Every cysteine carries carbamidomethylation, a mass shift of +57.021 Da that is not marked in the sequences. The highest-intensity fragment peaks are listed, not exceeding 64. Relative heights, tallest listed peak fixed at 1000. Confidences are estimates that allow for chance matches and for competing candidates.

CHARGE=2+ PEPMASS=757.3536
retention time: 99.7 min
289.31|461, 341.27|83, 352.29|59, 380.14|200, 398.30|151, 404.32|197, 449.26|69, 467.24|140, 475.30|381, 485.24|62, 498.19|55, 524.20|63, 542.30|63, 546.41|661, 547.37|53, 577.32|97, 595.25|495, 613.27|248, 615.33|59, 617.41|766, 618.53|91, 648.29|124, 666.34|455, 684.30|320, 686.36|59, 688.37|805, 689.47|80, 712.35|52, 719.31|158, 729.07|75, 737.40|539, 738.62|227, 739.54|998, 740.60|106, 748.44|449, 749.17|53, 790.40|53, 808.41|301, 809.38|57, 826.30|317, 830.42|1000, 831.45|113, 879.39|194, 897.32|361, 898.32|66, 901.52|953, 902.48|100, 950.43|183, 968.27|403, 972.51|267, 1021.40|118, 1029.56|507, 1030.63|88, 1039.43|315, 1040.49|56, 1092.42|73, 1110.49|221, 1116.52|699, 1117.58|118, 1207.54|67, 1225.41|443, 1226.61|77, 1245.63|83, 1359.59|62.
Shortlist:
#1 GPGGESGAAAAAAAADGGR (high, 99%)
PTMs: none
Molecular formula: C59H96N22O25
Calculated mass: 1512.6917 Da
Share of listed intensity explained: 86%
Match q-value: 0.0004
Residues the ladder does not order: G17-R19
What each peak is: 289.31 y3 | 404.32 y4 | 475.30 y5 | 546.41 y6 | 617.41 y7 | 688.37 y8 | 830.42 y10 | 901.52 y11 | 972.51 y12 | 1029.56 y13 | 1116.52 y14 | 1245.63 y15 | 1359.59 y17 | 729.07 y18 2+ | 398.30 b5 | 485.24 b6 | 542.30 b7 | 613.27 b8 | 684.30 b9 | 826.30 b11 | 897.32 b12 | 968.27 b13 | 1039.43 b14 | 1110.49 b15 | 1225.41 b16 | 380.14 b5-H2O | 467.24 b6-H2O | 524.20 b7-H2O | 595.25 b8-H2O | 666.34 b9-H2O | 737.40 b10-H2O | 808.41 b11-H2O | 879.39 b12-H2O | 950.43 b13-H2O | 1021.40 b14-H2O | 1092.42 b15-H2O | 1207.54 b16-H2O | 748.44 precursor-H2O 2+ | 547.37 y6 isotope | 618.53 y7 isotope | 689.47 y8 isotope | 809.38 b11-H2O isotope | 831.45 y10 isotope | 898.32 b12 isotope | 902.48 y11 isotope | 1030.63 y13 isotope | 1040.49 b14 isotope | 1117.58 y14 isotope | 1226.61 b16 isotope

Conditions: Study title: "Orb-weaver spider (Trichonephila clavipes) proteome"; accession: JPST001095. The sample derives from Trichonephila clavipes. Sample details: material: dragline silk. Enzymatic digestion was performed using trypsin. Instrument = LTQ Orbitrap. MS2 resolution: low (0.5 m/z tolerance).